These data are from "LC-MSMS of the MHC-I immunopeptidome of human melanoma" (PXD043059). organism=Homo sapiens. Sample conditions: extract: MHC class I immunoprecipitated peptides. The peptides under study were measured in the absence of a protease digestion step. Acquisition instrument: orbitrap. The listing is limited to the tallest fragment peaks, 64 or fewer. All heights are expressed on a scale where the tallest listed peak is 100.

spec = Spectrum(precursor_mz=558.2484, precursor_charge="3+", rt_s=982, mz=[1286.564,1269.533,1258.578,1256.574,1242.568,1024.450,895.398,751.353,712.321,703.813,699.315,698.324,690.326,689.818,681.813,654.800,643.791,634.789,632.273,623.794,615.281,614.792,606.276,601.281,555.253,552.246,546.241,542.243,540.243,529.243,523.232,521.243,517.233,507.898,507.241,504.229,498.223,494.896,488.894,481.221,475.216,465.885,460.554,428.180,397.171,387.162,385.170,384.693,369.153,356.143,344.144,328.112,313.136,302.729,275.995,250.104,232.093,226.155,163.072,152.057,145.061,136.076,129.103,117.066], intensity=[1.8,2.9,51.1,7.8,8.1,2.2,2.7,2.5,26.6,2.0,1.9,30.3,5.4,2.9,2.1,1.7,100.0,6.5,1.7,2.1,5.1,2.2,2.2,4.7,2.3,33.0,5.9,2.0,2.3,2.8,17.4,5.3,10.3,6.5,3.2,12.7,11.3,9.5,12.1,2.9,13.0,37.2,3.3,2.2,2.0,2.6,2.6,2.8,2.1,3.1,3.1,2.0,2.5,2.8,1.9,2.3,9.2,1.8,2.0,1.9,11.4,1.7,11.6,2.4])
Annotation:
ion	m/z
y2 +GS	163.072
y3 +S	250.104
y4 +H	387.162
y7 +TSG	632.273
b3 +[-17.0265]-QES	328.112
b5 +AR	555.253
b7^2 +GR	384.693
b10^2 +SGE	521.243
b12^2 +TS	615.281
b13 +G	1286.564
b13^2	643.791
b14^2 +H	712.321
y2-18	145.061
y3-18	232.093
y4-18	369.153
y13-18	1256.574
b7-17	751.353
b9-17	895.398
b10-17	1024.450
b12-18^2	606.276
b13-17	1269.533
b13-18^2	634.789
b14-17^2	703.813
a13	1258.578
precursor-18^3	552.246
Proposed peptide: [-17.0265]-QESARGRSGETSGHSGS
P(correct): 99%
Next best: nothing close
Mods: cyclisation to pyroglutamate on the N-terminus
Calculated mass: 1671.7197 Da
Intensity explained: 53%
Bonds covered: 8 of 16
Source protein: Filaggrin (FLG, P20930)
Taxon: Homo sapiens
Order not shown by the fragments: Q1-S3, A4-R5, G6-R7, S8-E10, T11-S12, G16-S17